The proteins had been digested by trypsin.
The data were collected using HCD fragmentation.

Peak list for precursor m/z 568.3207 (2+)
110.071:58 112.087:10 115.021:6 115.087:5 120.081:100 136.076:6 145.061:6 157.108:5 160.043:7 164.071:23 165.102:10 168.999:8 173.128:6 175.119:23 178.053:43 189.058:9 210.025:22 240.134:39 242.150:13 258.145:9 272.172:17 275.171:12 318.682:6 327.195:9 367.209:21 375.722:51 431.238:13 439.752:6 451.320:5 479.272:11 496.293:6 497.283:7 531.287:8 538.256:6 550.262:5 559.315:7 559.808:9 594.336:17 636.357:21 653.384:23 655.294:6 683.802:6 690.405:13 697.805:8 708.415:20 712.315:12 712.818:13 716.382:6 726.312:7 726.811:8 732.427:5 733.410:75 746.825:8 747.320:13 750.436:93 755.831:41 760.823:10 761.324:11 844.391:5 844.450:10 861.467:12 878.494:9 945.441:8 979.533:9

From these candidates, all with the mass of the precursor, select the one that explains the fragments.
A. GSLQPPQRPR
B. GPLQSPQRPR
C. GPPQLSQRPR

The answer is GSLQPPQRPR, option A. Matched b and y ions: 11 for A, 4 for B and 2 for C.

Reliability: 0.99
Marked peaks: 175.119 y1 | 272.172 y2 | 653.384 y5 | 327.195 y5^2 | 750.436 y6 | 375.722 y6^2 | 878.494 y7 | 439.752 y7^2 | 496.293 y8^2 | 145.061 b2 | 258.145 b3 | 157.108 y1-H2O | 636.357 y5-NH3 | 318.682 y5-NH3^2 | 733.410 y6-NH3 | 367.209 y6-NH3^2 | 861.467 y7-NH3 | 431.238 y7-NH3^2 | 240.134 b3-H2O | 559.315 precursor-H2O^2 | 559.808 precursor-NH3^2 | 242.150 internal-LQ | 479.272 internal-PPQR | 112.087 immonium R-NH3